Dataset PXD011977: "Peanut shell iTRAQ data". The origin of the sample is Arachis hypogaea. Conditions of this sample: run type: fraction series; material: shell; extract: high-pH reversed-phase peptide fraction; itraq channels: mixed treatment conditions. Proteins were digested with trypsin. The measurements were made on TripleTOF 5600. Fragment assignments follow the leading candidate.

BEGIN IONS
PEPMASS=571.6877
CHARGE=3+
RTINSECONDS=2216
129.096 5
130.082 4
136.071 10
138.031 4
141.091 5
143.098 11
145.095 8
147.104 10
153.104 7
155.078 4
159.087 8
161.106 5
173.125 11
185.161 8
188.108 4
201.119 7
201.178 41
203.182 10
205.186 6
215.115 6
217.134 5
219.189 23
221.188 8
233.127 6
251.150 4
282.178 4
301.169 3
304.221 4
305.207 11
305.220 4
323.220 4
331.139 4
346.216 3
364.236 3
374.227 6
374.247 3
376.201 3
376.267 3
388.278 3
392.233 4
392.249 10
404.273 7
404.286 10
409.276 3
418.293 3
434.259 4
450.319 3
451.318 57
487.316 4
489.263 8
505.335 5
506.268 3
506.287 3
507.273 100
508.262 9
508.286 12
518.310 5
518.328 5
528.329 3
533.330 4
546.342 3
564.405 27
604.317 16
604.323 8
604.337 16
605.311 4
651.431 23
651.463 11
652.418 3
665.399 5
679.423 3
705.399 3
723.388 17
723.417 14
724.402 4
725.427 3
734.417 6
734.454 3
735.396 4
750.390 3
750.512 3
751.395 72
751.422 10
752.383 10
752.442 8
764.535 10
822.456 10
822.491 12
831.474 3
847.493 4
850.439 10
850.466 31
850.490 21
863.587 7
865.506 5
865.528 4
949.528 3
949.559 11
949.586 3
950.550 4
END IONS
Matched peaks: {"451.32": "y1 +K[+304.2054]", "564.41": "y2 +L", "651.43": "y3 +S", "863.59": "y5 +VL", "392.25": "b1 +[+304.2054]-S", "507.27": "b2 +D", "604.32": "b3 +P", "751.40": "b4 +F", "850.47": "b5 +V", "949.53": "b6 +V", "374.25": "y4-NH3++", "489.26": "b2-H2O", "346.22": "internal-FVV"}
Best candidate: [+304.2054]-SDPFVVLSLK[+304.2054]
Estimated confidence: 99%
Molecular formula: C66[13C]14H133N17[15N]2O21
Precursor mass error: +4.6 ppm
Explained intensity: 37%
Backbone bonds with an ion: 9 of 9
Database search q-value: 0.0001
Species: Arachis hypogaea
Order taken from the database: none